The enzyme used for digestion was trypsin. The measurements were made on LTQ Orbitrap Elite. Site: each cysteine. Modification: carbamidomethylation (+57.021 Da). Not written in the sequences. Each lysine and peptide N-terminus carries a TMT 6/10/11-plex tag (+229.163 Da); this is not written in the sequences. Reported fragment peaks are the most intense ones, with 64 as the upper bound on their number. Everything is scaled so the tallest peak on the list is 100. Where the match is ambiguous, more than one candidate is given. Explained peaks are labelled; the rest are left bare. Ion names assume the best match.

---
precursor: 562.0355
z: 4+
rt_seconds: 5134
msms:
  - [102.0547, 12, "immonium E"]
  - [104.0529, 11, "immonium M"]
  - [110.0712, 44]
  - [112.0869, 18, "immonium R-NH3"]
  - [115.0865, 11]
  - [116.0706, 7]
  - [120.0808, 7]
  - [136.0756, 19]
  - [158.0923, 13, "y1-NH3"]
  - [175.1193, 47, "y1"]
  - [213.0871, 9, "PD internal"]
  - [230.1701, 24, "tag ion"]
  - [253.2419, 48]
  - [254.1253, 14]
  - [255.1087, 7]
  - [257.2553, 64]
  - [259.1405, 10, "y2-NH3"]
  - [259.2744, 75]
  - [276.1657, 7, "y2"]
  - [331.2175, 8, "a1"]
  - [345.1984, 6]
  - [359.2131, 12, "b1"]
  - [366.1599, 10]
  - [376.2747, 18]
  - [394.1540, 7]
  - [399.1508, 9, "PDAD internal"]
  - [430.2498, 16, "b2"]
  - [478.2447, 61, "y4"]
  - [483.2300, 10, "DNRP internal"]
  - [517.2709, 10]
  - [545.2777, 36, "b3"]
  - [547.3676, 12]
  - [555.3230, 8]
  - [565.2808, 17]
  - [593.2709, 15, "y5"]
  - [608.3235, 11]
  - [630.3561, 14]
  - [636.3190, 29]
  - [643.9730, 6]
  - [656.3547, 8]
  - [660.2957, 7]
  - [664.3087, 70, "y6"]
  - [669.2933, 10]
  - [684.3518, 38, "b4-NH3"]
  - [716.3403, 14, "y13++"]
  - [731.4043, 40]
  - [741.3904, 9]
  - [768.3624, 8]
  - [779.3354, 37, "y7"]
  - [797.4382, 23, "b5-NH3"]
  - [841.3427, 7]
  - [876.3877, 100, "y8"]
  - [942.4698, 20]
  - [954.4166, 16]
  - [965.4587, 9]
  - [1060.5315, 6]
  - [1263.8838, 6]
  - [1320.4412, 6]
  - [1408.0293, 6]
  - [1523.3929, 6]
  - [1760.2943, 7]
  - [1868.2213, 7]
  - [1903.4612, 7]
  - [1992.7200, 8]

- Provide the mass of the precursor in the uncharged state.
  Take the m/z, subtract 1.00728, multiply what remains by 4, and you get 2244.113 Da.

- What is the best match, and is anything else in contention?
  {"EADRLLGDNRPDADAMTR": "99%"}

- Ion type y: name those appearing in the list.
  y1, y2, y4, y5, y6, y7, y8 and y13.